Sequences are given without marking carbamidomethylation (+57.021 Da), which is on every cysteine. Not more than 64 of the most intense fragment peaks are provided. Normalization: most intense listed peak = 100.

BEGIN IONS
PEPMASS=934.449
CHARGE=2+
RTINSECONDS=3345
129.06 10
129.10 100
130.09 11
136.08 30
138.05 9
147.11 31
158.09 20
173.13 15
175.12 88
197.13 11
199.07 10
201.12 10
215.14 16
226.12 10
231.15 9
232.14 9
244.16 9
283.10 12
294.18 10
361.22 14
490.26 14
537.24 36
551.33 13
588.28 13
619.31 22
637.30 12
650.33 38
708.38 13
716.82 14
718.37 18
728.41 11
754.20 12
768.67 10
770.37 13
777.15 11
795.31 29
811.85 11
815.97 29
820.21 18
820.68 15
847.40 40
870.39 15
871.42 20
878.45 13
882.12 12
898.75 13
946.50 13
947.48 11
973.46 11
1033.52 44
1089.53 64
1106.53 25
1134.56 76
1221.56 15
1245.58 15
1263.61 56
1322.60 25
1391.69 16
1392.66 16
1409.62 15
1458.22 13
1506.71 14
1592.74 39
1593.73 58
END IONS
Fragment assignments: 175.12 y1+ +R | 361.22 y3+ +SV | 490.26 y4+ +E | 619.31 y5+ +E | 718.37 y6+ +V | 847.40 y7+ +E | 946.50 y8+ +V | 1033.52 y9+ +S | 1134.56 y10+ +T | 1263.61 y11+ +E | 1592.74 y14+ +SNQ | 158.09 y1-NH3+ | 1245.58 y11-H2O+ | 588.28 b5-NH3+
Possible identities:
- KFSNQETSVEVEESVR [probable]
Molecular formula: C78H126N22O31
Matched intensity: 33%
Bond coverage: 11 of 15
From protein: ribose-phosphate diphosphokinase (G4VE33)
Location: 34-49
Species: Schistosoma mansoni
Observed mass: 1866.883 Da

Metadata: Derived from Schistosoma mansoni. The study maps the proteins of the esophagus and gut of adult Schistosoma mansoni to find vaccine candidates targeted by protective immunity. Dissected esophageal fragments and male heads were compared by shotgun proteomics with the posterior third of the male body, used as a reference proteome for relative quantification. Experimental condition: material: male posterior third (back end); time: adult, 45 days after mouse infection; sex: male. Protein cleavage by trypsin.